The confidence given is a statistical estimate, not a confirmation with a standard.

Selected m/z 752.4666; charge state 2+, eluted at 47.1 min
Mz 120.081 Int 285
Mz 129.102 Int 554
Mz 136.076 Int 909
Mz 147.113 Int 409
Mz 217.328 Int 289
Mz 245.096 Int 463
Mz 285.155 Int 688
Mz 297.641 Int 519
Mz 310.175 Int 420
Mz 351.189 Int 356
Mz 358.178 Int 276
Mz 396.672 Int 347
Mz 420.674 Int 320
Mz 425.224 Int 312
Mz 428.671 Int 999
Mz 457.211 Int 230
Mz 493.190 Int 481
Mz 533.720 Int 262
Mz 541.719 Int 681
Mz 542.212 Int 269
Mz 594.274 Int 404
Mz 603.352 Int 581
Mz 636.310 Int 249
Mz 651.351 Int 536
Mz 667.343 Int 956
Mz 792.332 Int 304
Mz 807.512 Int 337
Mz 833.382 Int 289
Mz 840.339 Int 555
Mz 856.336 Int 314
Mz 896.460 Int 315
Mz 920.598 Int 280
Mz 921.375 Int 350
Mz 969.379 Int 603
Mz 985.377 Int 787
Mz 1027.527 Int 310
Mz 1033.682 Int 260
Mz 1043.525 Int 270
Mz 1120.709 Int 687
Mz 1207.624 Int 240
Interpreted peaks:
  147.113 y1+
  807.512 y7+
  920.598 y8+
  1033.682 y9+
  1120.709 y10+
  285.155 b3+
  129.102 y1-H2O+
  136.076 immonium Y
Likeliest peptide: VANVSLLALYKGKK - high
Mods: none
Mass error: +0.1 ppm
Share of listed intensity explained: 23%
Cleavages seen: 6 of 13
Taxon: Mus musculus
Measured neutral mass: 1502.919 Da
Residues the ladder does not order: V1-N3, A8-K13
Probably co-isolated: RGHNEM[Oxidation]DEPMFTQPLM[Oxidation]YK, 3+, precursor 752.67. Ions: y2+ 310.175, b3+ 351.189, y3+ 457.211, b5+ 594.274, b7+ 856.336, y7+ 896.460, b8+ 985.377, y8+ 1043.525

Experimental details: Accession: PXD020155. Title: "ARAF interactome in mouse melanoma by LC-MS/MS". Species sampled: Mus musculus. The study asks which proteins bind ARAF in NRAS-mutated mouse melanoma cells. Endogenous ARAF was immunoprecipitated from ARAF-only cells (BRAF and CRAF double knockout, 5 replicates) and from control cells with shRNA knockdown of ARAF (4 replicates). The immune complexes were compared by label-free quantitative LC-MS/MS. Proteolytic enzyme: trypsin. MS instrument: Q Exactive HF-X | fragmentation: HCD.